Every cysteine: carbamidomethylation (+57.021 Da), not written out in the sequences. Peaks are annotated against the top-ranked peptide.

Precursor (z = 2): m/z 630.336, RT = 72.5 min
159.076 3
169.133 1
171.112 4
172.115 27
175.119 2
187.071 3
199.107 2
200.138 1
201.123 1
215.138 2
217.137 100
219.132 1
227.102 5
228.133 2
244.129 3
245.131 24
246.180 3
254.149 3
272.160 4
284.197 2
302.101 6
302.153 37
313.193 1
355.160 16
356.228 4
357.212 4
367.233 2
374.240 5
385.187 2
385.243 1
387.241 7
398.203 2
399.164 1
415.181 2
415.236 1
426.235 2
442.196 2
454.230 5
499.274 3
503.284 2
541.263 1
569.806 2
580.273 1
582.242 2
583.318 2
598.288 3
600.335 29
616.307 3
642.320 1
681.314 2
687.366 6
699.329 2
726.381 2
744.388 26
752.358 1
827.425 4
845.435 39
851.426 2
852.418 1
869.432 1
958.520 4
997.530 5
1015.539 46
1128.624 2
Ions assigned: 246.180 = y2 +VK, 374.240 = y3 +Q, 503.284 = y4 +E, 600.335 = y5 +P, 687.366 = y6 +S, 744.388 = y7 +G, 845.435 = y8 +T, 958.520 = y9 +L, 1015.539 = y10 +G, 1128.624 = y11 +I, 245.131 = b2 +MI, 302.153 = b3 +G, 415.236 = b4 +L, 356.228 = y3-H2O, 357.212 = y3-NH3, 726.381 = y7-H2O, 827.425 = y8-H2O, 997.530 = y10-H2O, 499.274 = y10-H2O(2+), 642.320 = b7-H2O, 217.137 = a2, 387.241 = a4, 159.076 = int(TG), 171.112 = int(IG), 199.107 = int(PE-CO), 200.138 = int(QV-CO), 215.138 = int(LT), 227.102 = int(PE), 228.133 = int(QV), 254.149 = int(GLT-H2O), 272.160 = int(GLT), 284.197 = int(IGL), 355.160 = int(PEQ), 385.243 = int(IGLT), 442.196 = int(SPEQ), 454.230 = int(PEQV)
Top hit: MIGLTGSPEQVK (secure)
Mods: none | Molecular formula: C54H94N14O18S | Theoretical neutral mass: 1258.6591 Da | Bond coverage: 10 of 11 | From protein: Regulatory protein SenC (senC, Q5LLQ6) | Position in protein: 134-145 | Species: Ruegeria pomeroyi | Neutral mass: 1258.657 Da

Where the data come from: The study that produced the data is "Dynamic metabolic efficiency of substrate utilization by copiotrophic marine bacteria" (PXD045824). Species listed for the study: Alteromonas macleodii and Ruegeria pomeroyi DSS-3. The protein sample was treated with trypsin for digestion. The measurements were made on Orbitrap Fusion.